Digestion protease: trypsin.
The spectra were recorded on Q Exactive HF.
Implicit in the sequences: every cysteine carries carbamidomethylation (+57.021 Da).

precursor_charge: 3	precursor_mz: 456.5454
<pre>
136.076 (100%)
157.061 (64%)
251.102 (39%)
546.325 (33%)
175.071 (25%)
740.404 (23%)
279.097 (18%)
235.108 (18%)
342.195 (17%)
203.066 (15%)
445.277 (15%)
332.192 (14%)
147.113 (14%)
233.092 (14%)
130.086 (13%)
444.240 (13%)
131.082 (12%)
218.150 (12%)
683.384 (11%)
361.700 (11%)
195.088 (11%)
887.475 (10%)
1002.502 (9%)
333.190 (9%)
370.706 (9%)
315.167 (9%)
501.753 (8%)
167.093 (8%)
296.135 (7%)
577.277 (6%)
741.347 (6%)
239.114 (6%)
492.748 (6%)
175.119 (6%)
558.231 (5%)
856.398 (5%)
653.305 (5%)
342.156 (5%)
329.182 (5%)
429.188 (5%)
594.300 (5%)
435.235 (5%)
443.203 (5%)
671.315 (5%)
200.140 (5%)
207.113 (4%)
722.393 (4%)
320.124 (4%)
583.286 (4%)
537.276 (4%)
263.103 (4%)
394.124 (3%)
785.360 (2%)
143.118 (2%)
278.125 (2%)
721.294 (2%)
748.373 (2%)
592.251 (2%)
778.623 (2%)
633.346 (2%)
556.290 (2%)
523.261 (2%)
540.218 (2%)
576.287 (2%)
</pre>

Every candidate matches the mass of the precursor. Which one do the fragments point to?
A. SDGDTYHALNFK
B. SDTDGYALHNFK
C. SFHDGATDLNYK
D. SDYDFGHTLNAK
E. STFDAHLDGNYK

D, which is SDYDFGHTLNAK. Matches (b and y ions) = 3 for A, 3 for B, 2 for C, 15 for D and 1 for E.

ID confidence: high
Annotated peaks: 147.113 y1 +K; 218.150 y2 +A; 332.192 y3 +N; 445.277 y4 +L; 546.325 y5 +T; 683.384 y6 +H; 342.195 y6^2; 740.404 y7 +G; 370.706 y7^2; 887.475 y8 +F; 444.240 y8^2; 1002.502 y9 +D; 501.753 y9^2; 583.286 y10^2 +Y; 203.066 b2 +SD; 130.086 y1-17; 200.140 y2-18; 315.167 y3-17; 333.190 y6-18^2; 722.393 y7-18; 361.700 y7-18^2; 435.235 y8-18^2; 492.748 y9-18^2; 175.071 a2; 167.093 internal-GH-28; 195.088 internal-GH; 235.108 internal-DF-28; 239.114 internal-HT; 251.102 internal-DY-28; 263.103 internal-DF; 278.125 internal-GHT-18; 279.097 internal-DY; 296.135 internal-GHT; 320.124 internal-DFG; 329.182 internal-TLN; 342.156 internal-FGH; 394.124 internal-DYD; 443.203 internal-FGHT; 136.076 immonium Y